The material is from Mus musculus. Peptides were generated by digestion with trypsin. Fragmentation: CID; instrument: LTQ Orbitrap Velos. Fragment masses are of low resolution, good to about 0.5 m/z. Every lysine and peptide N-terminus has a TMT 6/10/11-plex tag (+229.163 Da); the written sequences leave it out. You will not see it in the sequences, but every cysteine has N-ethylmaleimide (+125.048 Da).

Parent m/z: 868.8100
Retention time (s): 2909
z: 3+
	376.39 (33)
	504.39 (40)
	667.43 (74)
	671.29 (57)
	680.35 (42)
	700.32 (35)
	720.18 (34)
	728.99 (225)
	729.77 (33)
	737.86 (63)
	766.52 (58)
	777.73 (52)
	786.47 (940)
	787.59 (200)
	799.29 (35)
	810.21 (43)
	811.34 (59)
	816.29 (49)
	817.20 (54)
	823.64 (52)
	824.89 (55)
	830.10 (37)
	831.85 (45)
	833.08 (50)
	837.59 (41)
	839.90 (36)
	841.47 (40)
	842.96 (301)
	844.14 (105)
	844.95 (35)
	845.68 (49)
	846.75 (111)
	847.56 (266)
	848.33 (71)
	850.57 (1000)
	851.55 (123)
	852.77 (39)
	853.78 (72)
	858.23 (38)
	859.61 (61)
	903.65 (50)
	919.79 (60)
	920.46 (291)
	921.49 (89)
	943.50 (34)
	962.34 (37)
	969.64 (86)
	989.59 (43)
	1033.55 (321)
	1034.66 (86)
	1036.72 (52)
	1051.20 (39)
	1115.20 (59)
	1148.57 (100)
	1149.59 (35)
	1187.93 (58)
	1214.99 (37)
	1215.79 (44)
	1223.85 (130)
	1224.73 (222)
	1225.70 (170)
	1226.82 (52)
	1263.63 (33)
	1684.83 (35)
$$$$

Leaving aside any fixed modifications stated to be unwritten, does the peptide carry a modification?
No modifications to list.

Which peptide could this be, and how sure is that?
CNQVNAKDDLPGVYQK
Confidence: 99%

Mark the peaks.
376.39 is y1, 504.39 is y2, 667.43 is y3, 671.29 is b7++, 700.32 is b3, 728.99 is b8++, 766.52 is y4, 786.47 is b9++, 799.29 is b4, 842.96 is b10++, 846.75 is y11++, 903.65 is y12++, 920.46 is y6, 921.49 is y6 isotope, 969.64 is b13++, 1033.55 is y7, 1034.66 is y7 isotope, 1051.20 is b14++, 1115.20 is b15++, 1148.57 is y8, 1149.59 is y8 isotope, 1263.63 is y9, 1684.83 is b10